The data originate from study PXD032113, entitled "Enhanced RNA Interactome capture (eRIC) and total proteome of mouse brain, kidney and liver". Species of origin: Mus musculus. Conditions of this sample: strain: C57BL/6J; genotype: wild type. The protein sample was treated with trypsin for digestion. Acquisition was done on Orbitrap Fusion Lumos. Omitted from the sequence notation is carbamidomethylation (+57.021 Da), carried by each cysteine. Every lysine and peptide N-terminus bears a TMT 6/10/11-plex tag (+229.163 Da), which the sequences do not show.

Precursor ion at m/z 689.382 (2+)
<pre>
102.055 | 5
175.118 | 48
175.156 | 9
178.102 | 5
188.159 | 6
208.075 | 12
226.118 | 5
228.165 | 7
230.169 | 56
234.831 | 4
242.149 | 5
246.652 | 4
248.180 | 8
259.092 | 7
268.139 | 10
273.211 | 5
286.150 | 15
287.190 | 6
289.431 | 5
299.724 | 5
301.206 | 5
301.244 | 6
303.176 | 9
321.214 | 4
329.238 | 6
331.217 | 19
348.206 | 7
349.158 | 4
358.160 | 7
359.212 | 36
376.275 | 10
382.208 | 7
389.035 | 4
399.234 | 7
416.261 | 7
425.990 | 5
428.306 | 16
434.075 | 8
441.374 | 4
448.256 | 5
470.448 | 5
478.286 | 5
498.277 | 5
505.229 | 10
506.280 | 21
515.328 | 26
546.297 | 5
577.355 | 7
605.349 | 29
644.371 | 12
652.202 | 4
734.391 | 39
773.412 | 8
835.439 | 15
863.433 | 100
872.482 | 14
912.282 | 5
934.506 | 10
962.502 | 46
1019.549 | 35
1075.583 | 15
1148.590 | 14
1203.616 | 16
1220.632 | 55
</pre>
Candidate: EFVEEVIQR
Confidence in the match: near certain, 99%
Share of listed intensity explained: 68%
Backbone bonds with an ion: 8 of 8
Measured neutral mass: 1376.749 Da
Residues whose order the peaks leave open: none
Fragment assignments: b5 = 863.433 | whole tag = 230.169 | y1 = 175.118 | b6 = 962.502 | b4 = 734.391 | b1 = 359.212 | y8 = 1019.549 | b3 = 605.349 | y4 = 515.328 | b2 = 506.280 | a1 = 331.217 | a5 = 835.439 | y2-NH3 = 286.150 | b7 = 1075.583 | y7 = 872.482 | y5 = 644.371 | internal-FVEE = 505.229 | a6 = 934.506 | y2 = 303.176 | y6 = 773.412 | internal-EE = 259.092 | y3 = 416.261 | y3-NH3 = 399.234 | a3 = 577.355 | internal-VEE = 358.160 | a2 = 478.286 | internal-IQ = 242.149 | immonium E = 102.055